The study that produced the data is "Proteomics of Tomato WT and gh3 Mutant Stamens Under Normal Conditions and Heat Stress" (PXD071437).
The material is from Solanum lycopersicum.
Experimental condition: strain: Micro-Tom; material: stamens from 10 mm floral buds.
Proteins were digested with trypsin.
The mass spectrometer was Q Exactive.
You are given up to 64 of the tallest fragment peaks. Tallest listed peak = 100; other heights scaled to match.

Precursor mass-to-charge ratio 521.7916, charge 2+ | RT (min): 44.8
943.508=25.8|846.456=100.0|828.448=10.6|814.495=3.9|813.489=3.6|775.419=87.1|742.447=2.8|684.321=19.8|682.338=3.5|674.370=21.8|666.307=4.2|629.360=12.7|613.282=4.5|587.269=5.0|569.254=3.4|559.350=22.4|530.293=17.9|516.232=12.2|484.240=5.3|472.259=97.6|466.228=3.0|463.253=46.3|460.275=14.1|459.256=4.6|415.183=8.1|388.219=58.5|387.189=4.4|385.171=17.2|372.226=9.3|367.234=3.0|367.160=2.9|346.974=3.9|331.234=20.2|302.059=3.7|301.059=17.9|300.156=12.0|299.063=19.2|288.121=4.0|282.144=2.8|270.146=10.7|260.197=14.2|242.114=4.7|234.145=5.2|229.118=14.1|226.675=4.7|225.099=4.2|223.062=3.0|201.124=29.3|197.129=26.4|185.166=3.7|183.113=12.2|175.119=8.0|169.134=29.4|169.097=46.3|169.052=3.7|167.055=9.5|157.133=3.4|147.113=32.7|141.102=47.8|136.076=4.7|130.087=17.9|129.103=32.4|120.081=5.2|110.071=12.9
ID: VPATDVEALK (confidence 99%)
PTMs: none; Calculated mass: 1041.5706 Da; Precursor error: -1.9 ppm; Backbone bonds with an ion: 9 of 9
Interpreted peaks: y1 at 147.113, y2 at 260.197, y3 at 331.234, y4 at 460.275, y5 at 559.350, y6 at 674.370, y7 at 775.419, y8 at 846.456, y9 at 943.508, y9^2 at 472.259, b2 at 197.129, b5 at 484.240, y1-H2O at 129.103, y1-NH3 at 130.087, y8-H2O at 828.448, y9-H2O^2 at 463.253, b5-H2O at 466.228, a2 at 169.134, internal-PA-CO at 141.102, internal-PA at 169.097, internal-VE-CO at 201.124, internal-VE at 229.118, internal-PAT at 270.146, internal-VEA-H2O at 282.144, internal-ATD at 288.121, internal-VEA at 300.156, internal-PATD at 385.171, internal-ATDV at 387.189, internal-DVEA at 415.183, internal-PATDVE at 613.282